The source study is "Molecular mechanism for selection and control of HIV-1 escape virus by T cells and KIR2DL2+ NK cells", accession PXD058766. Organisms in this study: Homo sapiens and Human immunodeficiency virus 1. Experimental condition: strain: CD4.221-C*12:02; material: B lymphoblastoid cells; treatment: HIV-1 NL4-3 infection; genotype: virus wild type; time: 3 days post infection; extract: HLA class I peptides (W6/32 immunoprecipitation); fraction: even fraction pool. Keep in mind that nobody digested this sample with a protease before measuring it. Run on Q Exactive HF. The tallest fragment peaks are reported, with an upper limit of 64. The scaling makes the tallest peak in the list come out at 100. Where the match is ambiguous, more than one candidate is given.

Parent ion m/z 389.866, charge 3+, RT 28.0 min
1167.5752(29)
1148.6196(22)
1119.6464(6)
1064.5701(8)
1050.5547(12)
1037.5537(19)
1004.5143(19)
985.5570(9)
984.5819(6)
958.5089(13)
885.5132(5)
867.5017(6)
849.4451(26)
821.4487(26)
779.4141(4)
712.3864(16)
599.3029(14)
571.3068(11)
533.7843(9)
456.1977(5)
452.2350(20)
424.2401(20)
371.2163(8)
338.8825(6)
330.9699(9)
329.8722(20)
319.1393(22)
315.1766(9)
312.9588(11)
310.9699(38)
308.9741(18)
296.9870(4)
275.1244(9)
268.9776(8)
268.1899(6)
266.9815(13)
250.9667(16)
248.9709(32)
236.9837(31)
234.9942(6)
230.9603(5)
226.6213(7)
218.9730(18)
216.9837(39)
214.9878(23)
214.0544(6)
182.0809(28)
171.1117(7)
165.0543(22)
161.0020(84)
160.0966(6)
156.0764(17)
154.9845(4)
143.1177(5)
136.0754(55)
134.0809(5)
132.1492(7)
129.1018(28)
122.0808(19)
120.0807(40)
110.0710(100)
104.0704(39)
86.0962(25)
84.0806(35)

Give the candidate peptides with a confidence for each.
SARHFLHHY (prob. 99%)

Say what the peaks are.
110.0710 is immonium H, 136.0754 is immonium Y, 120.0807 is immonium F, 1167.5752 is prec, 182.0809 is y1, 821.4487 is a7, 849.4451 is b7, 86.0962 is immonium L/I, 319.1393 is y2, 452.2350 is b4, 424.2401 is a4, 712.3864 is b6, 599.3029 is b5, 571.3068 is a5, 315.1766 is b3, 226.6213 is b4²⁺, 456.1977 is y3

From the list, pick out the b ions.
b3, b4, b5, b6 and b7.